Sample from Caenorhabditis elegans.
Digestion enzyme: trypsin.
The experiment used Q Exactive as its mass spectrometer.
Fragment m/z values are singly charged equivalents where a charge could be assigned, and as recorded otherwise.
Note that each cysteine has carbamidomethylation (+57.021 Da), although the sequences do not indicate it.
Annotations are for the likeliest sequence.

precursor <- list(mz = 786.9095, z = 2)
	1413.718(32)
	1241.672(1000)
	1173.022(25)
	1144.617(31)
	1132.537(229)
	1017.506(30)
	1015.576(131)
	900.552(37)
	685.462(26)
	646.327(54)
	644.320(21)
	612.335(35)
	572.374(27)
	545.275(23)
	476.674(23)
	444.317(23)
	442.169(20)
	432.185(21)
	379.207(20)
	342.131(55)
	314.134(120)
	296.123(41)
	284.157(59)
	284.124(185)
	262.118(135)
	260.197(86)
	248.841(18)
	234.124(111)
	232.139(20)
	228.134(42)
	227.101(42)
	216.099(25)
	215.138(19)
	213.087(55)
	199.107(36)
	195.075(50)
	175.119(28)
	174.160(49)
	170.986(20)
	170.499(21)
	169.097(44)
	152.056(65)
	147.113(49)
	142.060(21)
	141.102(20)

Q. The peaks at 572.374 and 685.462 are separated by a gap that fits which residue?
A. The distance between the peaks is 113.088, which fits the residue mass of leucine or isoleucine (L/I), 113.084.

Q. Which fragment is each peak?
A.
y1: 147.113
int TP: 199.107
b2-H2O: 213.087
int SQ: 216.099
int PE: 227.101
y2: 260.197
b3-H2O: 314.134
int PED: 342.131
y4: 444.317
y5: 572.374
y11-H2O(2+): 612.335
y6: 685.462
y8: 900.552
y9: 1015.576
y10: 1144.617
y11: 1241.672

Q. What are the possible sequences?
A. ETTPEDSQLQALLK
Confidence: secure, 99%
Alternatives: none